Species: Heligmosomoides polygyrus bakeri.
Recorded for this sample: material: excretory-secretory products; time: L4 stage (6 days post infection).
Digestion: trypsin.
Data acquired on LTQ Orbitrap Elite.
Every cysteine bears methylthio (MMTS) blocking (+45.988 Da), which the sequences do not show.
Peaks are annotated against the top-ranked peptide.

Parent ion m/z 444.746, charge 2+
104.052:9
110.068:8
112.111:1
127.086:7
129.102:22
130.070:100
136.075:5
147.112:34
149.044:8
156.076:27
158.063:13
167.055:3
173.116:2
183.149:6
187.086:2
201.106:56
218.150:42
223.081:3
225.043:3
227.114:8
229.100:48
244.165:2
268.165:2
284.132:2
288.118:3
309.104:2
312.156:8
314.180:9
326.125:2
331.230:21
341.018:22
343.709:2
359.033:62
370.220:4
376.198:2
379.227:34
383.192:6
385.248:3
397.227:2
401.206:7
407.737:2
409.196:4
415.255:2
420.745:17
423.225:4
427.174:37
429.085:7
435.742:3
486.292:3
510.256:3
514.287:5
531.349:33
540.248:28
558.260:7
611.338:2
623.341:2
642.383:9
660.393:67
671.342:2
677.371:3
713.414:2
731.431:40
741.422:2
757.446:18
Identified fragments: y1 147.112 | y2 218.150 | y3 331.230 | y5 531.349 | y6 660.393 | y7 731.431 | b1 158.063 | b2 229.100 | b5 558.260 | b6 671.342 | y1-H2O 129.102 | y6-H2O 642.383 | y7-H2O 713.414 | b5-H2O 540.248 | a1 130.070 | a2 201.106 | precursor-H2O++ 435.742 | int. AES 288.118 | int. AESL 401.206 | imm(M) 104.052
Best candidate: (+26)-MAESLLAK (85%)
Intensity explained: 61%; Bonds covered: 6 of 7; Neutral mass: 887.477 Da; Order not fixed by the main ion series: S4-L5